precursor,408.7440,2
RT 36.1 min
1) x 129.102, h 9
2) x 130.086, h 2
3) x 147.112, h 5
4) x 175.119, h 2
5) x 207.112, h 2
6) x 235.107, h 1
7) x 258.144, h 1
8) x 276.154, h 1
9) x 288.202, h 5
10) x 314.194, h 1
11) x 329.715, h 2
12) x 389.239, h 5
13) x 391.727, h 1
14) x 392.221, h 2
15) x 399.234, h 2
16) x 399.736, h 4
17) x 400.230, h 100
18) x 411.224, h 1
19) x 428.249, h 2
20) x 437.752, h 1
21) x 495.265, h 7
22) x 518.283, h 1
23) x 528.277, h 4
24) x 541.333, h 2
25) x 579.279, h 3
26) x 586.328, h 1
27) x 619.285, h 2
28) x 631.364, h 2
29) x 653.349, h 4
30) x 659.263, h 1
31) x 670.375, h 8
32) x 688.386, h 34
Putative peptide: KGLEIEK
Confidence: 99%
PTMs: none
Theoretical neutral mass: 815.4753 Da
Intensity explained: 83%
Bond coverage: 6 of 6
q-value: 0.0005
Precursor neutral mass: 815.473 Da
Peak annotations:
129.102  y1-H2O
130.086  y1-NH3
147.112  y1
258.144  y2-H2O
276.154  y2
389.239  y3
399.736  precursor-H2O^2+
400.230  precursor-NH3^2+
411.224  b4-NH3
428.249  b4
518.283  y4
541.333  b5
631.364  y5
653.349  b6-NH3
670.375  b6
688.386  y6

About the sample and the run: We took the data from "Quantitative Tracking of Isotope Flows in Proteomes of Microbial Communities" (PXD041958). The study develops a proteomic stable isotope probing method that identifies and quantifies 15N incorporation into thousands of proteins from microbial community samples. It was validated with acid mine drainage biofilm standards of known 15N enrichment and then used to follow 15N flow from established into regrowing biofilms over time. These runs are repeat injections of one dynamic SIP sample at the first time point. Sample details: organism: acid mine drainage microbial community; material: biofilm; time: time point 0; setting: laboratory bioreactor, 40 °C, aerobic. Protease used: trypsin. Setup: LTQ Orbitrap Velos, CID.